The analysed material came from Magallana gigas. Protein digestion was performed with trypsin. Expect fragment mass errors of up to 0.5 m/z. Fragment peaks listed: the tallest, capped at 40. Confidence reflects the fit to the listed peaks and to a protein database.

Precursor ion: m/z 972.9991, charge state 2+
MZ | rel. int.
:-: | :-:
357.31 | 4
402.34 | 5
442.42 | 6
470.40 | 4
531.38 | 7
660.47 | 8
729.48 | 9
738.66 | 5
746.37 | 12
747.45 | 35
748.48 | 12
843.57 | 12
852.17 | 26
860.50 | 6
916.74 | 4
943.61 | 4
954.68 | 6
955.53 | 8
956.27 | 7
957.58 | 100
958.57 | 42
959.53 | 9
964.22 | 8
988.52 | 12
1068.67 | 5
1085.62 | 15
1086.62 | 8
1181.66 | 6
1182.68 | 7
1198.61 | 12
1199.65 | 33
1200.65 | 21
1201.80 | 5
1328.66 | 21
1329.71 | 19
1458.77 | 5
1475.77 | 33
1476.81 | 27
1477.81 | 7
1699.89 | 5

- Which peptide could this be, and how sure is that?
  - IEGGIFENQPISEEGVVK (prob. 99%)

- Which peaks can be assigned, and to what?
  y_9+ at 957.58, y_9+ M+1 at 958.57, y_7+ at 747.45, y_11+ at 1199.65, y_13+ at 1475.77, y_13+ M+1 at 1476.81, y_16++ at 852.17, y_12+ at 1328.66, y_11+ M+1 at 1200.65, y_12+ M+1 at 1329.71, y_10+ at 1085.62, b_9+ at 988.52, y_7+ M+1 at 748.48, b_7+ at 746.37, b_11+ at 1198.61, precursor-H2O++ at 964.22, y_6+ at 660.47, y_10+ M+1 at 1086.62, y_5+ at 531.38, y_11-NH3+ at 1182.68, a_5+ at 442.42, b_16+ at 1699.89, y_13++ at 738.66, y_4+ at 402.34, y_13-NH3+ at 1458.77, b_4+ at 357.31, y_17++ at 916.74

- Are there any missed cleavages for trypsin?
  None present.

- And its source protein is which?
  LIM domain and actin-binding protein 1 (CGI_10012729, K1QT91), residues 712 to 729.

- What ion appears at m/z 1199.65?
  The ion observed at m/z 1199.65 is y_11+. It represents the last 11 residues (NQPISEEGVVK), charge 1+.

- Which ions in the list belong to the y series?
  y4, y5, y6, y7, y9, y10, y11, y12, y13, y16 and y17.